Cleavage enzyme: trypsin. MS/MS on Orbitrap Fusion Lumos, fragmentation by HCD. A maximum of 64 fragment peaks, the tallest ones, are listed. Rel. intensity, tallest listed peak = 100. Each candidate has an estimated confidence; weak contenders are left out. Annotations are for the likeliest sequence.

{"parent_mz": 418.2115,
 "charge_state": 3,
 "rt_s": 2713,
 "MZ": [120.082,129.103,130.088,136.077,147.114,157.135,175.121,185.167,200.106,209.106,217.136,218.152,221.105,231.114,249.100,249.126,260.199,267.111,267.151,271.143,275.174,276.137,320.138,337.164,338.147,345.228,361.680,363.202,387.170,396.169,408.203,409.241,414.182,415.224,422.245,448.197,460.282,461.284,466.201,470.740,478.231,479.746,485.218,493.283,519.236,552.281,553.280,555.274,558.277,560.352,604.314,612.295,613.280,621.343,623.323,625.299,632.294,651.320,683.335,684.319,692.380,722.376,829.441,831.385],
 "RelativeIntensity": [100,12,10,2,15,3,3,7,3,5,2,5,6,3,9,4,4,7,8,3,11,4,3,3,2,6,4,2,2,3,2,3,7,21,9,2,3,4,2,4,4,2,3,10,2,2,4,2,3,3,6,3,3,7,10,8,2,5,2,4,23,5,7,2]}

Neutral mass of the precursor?
1251.613 Da; that is (m/z − 1.00728) times 3.

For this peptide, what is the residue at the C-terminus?
K, that is, lysine.

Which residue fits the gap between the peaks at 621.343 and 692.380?
Subtraction gives 71.037, which matches the residue mass of alanine (A) (71.037).

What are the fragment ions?
immonium F 120.082, y1-18 129.103, y1-17 130.088, y1 147.114, int. AQ 200.106, int. HA 209.106, y2 218.152, int. EH-18 249.100, int. EH 267.111, a2 267.151, int. AQA 271.143, y3 275.174, int. AFG 276.137, int. EHA-18 320.138, int. HAQ 337.164, int. EHA 338.147, int. FEH-18 396.169, int. HAQA 408.203, int. FEH 414.182, y8^2 415.224, y4 422.245, y9-18^2 470.740, y9^2 479.746, int. FEHA 485.218, y5 493.283, y10^2 553.280, y6-17 604.314, y6 621.343, b5 632.294, y7 692.380, y8 829.441, b7 831.385

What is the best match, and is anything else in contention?
FFEHAQAFGAK
Estimated confidence: 99%

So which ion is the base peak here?
You are looking at immonium F at m/z 120.082, which corresponds to the immonium ion of phenylalanine.